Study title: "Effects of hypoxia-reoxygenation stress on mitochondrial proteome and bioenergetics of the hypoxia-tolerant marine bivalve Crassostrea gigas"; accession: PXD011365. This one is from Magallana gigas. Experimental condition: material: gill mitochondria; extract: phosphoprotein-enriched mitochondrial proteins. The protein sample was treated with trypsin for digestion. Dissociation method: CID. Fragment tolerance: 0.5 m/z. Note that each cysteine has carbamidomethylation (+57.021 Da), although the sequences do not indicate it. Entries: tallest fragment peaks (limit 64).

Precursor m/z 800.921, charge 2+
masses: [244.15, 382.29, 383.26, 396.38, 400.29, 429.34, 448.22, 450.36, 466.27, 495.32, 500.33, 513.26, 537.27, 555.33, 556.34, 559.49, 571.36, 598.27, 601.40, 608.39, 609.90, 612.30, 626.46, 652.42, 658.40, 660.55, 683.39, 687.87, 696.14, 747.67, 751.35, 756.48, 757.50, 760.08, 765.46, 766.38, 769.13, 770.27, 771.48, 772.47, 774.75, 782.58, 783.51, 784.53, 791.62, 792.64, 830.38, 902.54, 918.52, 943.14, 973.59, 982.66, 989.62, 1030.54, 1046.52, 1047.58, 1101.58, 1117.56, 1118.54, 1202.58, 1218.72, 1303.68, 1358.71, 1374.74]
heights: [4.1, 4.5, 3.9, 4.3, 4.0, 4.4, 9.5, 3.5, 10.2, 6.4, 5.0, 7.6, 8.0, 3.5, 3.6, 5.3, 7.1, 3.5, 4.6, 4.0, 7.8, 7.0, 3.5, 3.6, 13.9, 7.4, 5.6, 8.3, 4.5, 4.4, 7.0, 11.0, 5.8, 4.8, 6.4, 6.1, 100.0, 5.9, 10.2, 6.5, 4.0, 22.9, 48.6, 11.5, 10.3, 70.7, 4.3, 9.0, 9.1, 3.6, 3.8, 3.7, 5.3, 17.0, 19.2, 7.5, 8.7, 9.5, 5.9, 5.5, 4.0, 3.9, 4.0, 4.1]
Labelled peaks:
  244.15 y2
  429.34 y4
  466.27 b5-H2O
  495.32 y10²⁺
  500.33 y5
  537.27 b6-H2O
  555.33 b6
  559.49 y12²⁺
  571.36 y6
  609.90 y13²⁺
  612.30 b7
  658.40 y7
  660.55 y14²⁺
  683.39 b8
  771.48 y8
  772.47 y8 13C
  830.38 b9
  918.52 y9
  989.62 y10
  1030.54 b11
  1046.52 y11
  1047.58 y11 13C
  1101.58 b12
  1117.56 y12
  1118.54 y12 13C
  1218.72 y13
Top hit: (pyro)-QVATTAGAM(ox)LSAAGKPK [99%]
PTMs: cyclisation to pyroglutamate on the N-terminus and oxidation on M9
Calculated mass: 1599.8290 Da
Cleavages seen: 12 of 16
Neutral mass: 1599.827 Da